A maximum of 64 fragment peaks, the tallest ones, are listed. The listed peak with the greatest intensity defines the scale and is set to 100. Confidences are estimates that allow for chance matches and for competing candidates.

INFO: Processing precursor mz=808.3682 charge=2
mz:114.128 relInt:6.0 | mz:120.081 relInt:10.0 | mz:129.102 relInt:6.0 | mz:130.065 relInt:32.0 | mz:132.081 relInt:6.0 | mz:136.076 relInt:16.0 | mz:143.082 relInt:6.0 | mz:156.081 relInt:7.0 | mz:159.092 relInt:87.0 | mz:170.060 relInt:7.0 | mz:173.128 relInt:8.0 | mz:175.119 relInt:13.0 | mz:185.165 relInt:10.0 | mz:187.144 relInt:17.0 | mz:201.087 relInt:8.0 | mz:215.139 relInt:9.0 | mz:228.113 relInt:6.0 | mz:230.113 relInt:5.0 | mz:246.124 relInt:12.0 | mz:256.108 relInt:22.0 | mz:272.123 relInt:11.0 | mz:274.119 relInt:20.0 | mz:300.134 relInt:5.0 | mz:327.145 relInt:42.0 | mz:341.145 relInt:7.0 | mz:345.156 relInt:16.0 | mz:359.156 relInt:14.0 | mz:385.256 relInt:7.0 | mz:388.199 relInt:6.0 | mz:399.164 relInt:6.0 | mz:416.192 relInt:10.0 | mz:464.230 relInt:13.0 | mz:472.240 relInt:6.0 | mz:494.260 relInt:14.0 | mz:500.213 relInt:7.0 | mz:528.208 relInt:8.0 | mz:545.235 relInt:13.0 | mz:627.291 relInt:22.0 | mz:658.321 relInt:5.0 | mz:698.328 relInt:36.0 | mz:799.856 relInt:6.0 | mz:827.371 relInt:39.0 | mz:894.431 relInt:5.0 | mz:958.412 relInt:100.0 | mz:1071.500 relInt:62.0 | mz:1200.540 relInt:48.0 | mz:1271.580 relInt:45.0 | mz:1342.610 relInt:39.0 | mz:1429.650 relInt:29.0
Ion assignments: 136.076 (immonium Y); 143.082 (internal AA); 159.092 (immonium W); 175.119 (y1); 201.087 (internal AE); 230.113 (internal SAA); 246.124 (a2); 256.108 (b2-H2O); 272.123 (internal AAE); 274.119 (b2); 327.145 (b3-H2O); 345.156 (b3); 359.156 (internal SAAE); 388.199 (a4); 416.192 (b4); 464.230 (y4); 545.235 (b5); 627.291 (y5); 658.321 (b6); 698.328 (y6); 799.856 (prec-NH3²⁺); 827.371 (y7); 958.412 (y8); 1071.500 (y9); 1200.540 (y10); 1271.580 (y11); 1342.610 (y12); 1429.650 (y13)
ID: WSAAEIMEAYSMAR
Match probability: 99%
Alternatives: none
Modified residues: none | Monoisotopic mass: 1614.7170 Da | Matched intensity: 80% | Taxon: Mus musculus | Order not shown by the fragments: S11-A13

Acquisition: The sample was taken from Mus musculus. Sample conditions: material: brain. Digestion was done with trypsin. The data come from Q Exactive.